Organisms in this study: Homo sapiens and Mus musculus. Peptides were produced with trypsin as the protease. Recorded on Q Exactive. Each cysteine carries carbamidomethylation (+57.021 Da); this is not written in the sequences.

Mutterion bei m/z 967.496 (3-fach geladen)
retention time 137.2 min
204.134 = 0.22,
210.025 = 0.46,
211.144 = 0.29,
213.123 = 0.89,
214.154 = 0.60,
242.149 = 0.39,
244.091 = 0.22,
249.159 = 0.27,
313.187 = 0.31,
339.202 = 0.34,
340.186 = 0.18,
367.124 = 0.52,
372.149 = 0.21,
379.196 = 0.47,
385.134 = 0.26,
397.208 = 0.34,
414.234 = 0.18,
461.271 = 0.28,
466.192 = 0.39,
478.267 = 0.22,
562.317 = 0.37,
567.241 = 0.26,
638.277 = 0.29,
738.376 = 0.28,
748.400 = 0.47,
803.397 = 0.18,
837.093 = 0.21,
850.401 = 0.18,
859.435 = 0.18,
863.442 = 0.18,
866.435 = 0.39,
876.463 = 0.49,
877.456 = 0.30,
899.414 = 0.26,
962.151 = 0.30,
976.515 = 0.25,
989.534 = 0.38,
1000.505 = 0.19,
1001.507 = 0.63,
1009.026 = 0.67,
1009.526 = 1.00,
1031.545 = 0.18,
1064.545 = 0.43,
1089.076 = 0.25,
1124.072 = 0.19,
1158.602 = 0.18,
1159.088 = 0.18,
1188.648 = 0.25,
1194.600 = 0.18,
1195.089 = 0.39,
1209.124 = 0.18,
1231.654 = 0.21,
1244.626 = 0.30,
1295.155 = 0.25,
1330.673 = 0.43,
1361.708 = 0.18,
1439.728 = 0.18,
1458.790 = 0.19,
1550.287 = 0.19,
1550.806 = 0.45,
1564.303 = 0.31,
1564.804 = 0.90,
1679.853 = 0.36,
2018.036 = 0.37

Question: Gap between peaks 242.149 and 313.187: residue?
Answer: The difference is 71.038, which corresponds to alanine (A), residue mass 71.037.

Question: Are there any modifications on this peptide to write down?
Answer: No, none to report.

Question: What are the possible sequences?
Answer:
1. QLATVNEQPLQNGFEELIQWTKEGK, probability 0.99

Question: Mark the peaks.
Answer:
1009.526,y17++ iso1
1564.804,y13
1009.026,y17++
214.154,a2
876.463,y7
748.400,y6
1064.545,y18-NH3++
242.149,b2
866.435,b8-H2O
989.534,y8
562.317,y5
397.208,b4-NH3
339.202,int(QPL)
313.187,b3
461.271,y4
738.376,b7-H2O
204.134,y2
1231.654,y10
372.149,int(NEQ)
1000.505,y17-NH3++
1194.600,y20++
863.442,y22+++
859.435,y7-NH3
414.234,b4